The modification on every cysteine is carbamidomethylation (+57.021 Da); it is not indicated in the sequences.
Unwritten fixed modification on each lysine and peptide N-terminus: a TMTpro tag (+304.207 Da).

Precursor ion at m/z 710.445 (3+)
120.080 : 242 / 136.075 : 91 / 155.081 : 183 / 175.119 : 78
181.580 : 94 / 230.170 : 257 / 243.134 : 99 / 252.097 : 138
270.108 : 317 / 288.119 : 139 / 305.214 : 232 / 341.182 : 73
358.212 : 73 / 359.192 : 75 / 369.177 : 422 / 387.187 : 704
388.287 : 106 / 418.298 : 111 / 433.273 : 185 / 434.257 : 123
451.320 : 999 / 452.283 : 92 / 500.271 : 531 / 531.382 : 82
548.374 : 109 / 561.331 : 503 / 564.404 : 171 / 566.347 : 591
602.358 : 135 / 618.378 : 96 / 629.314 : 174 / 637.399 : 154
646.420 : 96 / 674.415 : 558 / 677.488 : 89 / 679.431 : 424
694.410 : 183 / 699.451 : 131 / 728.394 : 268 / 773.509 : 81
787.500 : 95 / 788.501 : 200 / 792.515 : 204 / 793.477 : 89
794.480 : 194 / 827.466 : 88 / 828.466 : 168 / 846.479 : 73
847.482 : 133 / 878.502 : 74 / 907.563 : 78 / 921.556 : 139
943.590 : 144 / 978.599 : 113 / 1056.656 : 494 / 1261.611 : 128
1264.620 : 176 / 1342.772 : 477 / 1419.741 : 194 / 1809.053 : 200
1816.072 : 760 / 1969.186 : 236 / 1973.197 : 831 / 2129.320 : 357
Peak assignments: y1 +K at 451.320 | y2 +I at 564.404 | y3 +L at 677.488 | b1 +I at 418.298 | b3 +AE at 618.378 | parent at 2129.320 | cleaved tag at 305.214
Candidate sequences: {"IAELLTELHQLIK": "65%"}
Neutral mass: 2128.313 Da

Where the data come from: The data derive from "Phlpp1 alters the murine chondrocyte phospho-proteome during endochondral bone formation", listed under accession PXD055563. The sample comes from Mus musculus. The sample: material: chondrocytes; extract: total protein (unenriched); fraction: 07. For digestion, trypsin was used. The data come from Orbitrap Fusion Lumos.